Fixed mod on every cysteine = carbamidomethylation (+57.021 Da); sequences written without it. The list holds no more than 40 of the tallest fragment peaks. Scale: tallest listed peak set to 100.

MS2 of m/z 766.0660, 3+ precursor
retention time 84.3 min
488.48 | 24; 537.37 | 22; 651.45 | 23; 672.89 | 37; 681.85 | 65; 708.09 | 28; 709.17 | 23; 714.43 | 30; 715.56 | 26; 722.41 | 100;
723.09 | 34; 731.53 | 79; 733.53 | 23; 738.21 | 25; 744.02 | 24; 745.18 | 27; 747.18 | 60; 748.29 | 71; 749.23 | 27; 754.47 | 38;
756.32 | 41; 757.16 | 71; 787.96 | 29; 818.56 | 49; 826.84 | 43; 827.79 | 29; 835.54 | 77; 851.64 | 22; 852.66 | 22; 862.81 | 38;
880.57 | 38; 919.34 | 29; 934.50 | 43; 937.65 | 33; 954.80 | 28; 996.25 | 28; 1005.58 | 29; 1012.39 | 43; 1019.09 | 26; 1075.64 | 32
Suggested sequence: TM[Oxidation]GATGLKEVSEAAVLNANYIK [90%]
Chemical formula: C99H166N26O34S
Error: -0.8 ppm
Backbone bonds with an ion: 9 of 21
Taxon: Staphylococcus aureus
Residues whose order the peaks leave open: T1-G3, A4-A13, N17-A18
Annotated peaks: y6 at 722.41 | b15²⁺ at 731.53 | y7 at 835.54 | b14²⁺ at 681.85 | y8 at 934.50 | b18²⁺ at 880.57 | b19²⁺ at 937.65 | b21²⁺ at 1075.64 | b16²⁺ at 787.96 | y9 at 1005.58 | y19²⁺ at 996.25 | b20²⁺ at 1019.09 | y4 at 537.37

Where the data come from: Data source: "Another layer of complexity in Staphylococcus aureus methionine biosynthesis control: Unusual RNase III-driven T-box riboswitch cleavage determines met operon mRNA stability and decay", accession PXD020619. Derived from Staphylococcus aureus subsp. aureus str. Newman. Recorded for this sample: strain: Newman; material: cells; medium: chemically defined medium without methionine; treatment: methionine addition after methionine deprivation; dose: 10 mM methionine; time: 60 min after methionine addition; method: Orbitrap Elite, label-free. Protease for the digest: trypsin. Acquired with CID fragmentation. Expect fragment mass errors of up to 0.5 m/z.